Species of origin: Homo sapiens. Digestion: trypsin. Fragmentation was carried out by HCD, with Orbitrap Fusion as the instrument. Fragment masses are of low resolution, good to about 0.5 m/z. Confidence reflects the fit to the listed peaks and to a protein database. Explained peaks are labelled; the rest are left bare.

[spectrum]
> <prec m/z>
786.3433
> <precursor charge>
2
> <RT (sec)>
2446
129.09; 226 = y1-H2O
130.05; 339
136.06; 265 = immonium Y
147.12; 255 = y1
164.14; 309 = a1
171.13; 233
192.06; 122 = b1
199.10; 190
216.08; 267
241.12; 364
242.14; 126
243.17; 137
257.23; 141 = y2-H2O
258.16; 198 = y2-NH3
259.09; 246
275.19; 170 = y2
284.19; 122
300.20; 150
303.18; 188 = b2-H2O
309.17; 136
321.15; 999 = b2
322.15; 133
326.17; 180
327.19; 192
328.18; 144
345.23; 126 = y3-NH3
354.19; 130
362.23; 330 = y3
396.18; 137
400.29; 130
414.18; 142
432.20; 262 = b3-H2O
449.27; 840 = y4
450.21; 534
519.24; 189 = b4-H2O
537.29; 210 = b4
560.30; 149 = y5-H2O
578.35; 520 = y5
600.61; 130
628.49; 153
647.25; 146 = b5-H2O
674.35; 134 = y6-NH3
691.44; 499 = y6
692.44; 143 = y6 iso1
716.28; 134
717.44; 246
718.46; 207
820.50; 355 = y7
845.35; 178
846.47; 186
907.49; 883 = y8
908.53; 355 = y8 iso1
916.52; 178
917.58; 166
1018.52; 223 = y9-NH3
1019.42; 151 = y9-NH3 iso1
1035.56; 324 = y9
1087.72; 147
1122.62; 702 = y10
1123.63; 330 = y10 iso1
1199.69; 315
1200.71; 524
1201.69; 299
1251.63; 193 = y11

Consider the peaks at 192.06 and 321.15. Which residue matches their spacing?
The separation is 129.09, consistent with glutamate (E) at residue mass 129.04.

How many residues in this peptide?
The peptide has 13 residues.

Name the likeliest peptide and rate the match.
[+27.9949]-YEESQSELESSQK
Conf.: 85%

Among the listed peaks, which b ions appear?
b1, b2 and b4.

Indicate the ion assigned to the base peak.
m/z 321.15 corresponds to b2, i.e. the first 2 residues (YE), charge 1+.